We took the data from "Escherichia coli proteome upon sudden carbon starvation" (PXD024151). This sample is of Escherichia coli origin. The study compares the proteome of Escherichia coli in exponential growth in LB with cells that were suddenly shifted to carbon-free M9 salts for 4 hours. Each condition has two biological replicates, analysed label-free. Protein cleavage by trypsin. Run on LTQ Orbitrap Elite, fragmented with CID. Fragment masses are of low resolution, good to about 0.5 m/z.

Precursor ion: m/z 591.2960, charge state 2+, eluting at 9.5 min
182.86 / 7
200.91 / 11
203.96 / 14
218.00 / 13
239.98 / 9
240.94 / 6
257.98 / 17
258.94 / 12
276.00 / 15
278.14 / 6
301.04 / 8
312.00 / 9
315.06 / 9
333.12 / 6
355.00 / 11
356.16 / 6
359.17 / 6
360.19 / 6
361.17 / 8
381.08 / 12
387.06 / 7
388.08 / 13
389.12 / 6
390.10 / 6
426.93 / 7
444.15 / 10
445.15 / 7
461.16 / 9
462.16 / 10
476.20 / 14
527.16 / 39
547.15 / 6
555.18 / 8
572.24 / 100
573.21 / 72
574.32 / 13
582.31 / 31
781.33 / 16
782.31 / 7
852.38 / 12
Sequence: EAEAGNTKYAK (confidence 99%)
Precursor mass error: +4.3 ppm
Backbone bonds with an ion: 7 of 10
Protein match: Adenylate kinase (adk, P69442)
Measured neutral mass: 1180.577 Da
Stretches of unproven order: G5-N6, T7-K8, A10-K11
Annotation: b6 (572.24), y10++ (527.16), parent-H2O++ (582.31), y7 (781.33), y2 (218.00), y3 (381.08), y8 (852.38), b2 (200.91), b3-H2O (312.00), b6-NH3 (555.18), y7 iso1 (782.31), y8++ (426.93), b2-H2O (182.86)